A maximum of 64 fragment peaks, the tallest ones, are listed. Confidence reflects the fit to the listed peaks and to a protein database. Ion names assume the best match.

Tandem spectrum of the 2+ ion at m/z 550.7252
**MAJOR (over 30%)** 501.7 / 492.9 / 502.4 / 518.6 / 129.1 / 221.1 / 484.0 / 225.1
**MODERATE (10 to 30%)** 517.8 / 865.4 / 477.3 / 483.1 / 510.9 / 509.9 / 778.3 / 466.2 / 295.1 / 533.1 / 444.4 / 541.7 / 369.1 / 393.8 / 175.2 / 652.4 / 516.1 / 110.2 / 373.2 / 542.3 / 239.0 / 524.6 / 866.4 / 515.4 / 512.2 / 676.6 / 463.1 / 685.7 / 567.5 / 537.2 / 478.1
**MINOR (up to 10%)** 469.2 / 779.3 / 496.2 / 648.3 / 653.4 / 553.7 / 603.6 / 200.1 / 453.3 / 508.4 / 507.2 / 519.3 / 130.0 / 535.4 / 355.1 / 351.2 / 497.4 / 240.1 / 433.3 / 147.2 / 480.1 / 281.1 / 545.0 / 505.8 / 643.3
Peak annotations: 175.2 [y1], 225.1 [b2], 295.1 [y2-17], 351.2 [b4-98 or y3-18], 369.1 [y3], 466.2 [y4], 501.7 [parent-98^2], 537.2 [b5-98], 541.7 [parent-18^2], 652.4 [y5], 778.3 [y7-98], 779.3 [y7-98 13C], 865.4 [y8-98], 866.4 [y8-98 13C]
Peptide call: HSGS[+79.9663]WPGHR [65%]; or HS[+79.9663]GSWPGHR [35%]
The fragments leave the site open.
From protein: Junctional cadherin 5-associated protein (JCAD, Q9P266); Location: 677-685; Neutral mass: 1099.436 Da

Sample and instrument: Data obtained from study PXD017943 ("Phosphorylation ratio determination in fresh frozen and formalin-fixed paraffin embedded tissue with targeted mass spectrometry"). The sample material stems from Homo sapiens. The sample: material: fresh frozen brain tissue; clinical group: normal brain. The mass spectrometer used for acquisition was Orbitrap Fusion Lumos. Fragment tolerance: 0.5 m/z.